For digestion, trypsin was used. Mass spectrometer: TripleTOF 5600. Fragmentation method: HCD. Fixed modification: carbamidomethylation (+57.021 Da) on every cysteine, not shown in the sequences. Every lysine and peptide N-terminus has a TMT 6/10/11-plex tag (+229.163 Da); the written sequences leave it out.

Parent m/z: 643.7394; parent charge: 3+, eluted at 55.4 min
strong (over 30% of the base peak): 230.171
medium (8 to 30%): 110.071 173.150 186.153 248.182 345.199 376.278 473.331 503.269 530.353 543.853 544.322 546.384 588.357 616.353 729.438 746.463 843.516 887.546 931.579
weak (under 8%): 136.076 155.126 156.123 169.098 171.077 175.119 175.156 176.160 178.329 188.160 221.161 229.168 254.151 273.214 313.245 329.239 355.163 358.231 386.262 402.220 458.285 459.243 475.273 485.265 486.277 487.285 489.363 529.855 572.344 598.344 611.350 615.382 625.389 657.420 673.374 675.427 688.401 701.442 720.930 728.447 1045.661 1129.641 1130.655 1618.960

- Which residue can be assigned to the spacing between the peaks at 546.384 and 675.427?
  The spacing of 129.043 matches glutamate (E), whose residue mass is 129.043.

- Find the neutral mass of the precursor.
  The calculation (m/z − 1.00728) × 3 returns 1928.196 Da.

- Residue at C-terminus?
  K (lysine).

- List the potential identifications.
  DGTLLKPAEGIK
Assignment confidence: confident

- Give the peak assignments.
  m/z 230.171: cleaved tag
m/z 843.516: y6
m/z 376.278: y1
m/z 616.353: b4
m/z 503.269: b3
m/z 746.463: y5
m/z 729.438: b5
m/z 546.384: y3
m/z 345.199: b1
m/z 543.853: b6++
m/z 588.357: a4
m/z 675.427: y4
m/z 475.273: a3
m/z 701.442: a5
m/z 489.363: y2
m/z 402.220: b2
m/z 355.163: int(PAEG)
m/z 657.420: y4-H2O
m/z 728.447: y5-H2O
m/z 720.930: b10++
m/z 598.344: b4-H2O

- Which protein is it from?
  Titin (TTN, Q8WZ42), residues 20259 to 20270.

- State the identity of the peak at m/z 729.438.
  The peak at m/z 729.438 is the ion b5, which here means the first 5 residues (DGTLL), charge 1+.

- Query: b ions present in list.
  b1, b2, b3, b4, b5, b6 and b10.